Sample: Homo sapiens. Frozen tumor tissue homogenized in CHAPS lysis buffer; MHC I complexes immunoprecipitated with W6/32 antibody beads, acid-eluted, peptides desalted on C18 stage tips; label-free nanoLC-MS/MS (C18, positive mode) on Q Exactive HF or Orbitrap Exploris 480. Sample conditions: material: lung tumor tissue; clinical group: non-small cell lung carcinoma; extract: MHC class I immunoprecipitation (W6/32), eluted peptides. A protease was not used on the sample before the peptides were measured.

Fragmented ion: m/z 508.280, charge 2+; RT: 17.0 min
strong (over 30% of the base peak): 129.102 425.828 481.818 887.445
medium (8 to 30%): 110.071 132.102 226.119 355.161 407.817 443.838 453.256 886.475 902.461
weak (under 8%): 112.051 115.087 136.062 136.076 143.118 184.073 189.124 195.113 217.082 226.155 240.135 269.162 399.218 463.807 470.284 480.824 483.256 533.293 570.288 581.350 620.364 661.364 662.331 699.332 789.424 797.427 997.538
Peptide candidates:
- RPAQKTDSL, good, 90%
Chemical formula: C42H74N14O15; Backbone bonds with an ion: 4 of 8; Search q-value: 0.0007; Taxon: Homo sapiens; Neutral mass: 1014.545 Da
Peaks accounted for: 132.102 -> y_1; 453.256 -> b_4; 581.350 -> b_5; 797.427 -> b_7; 399.218 -> b_7++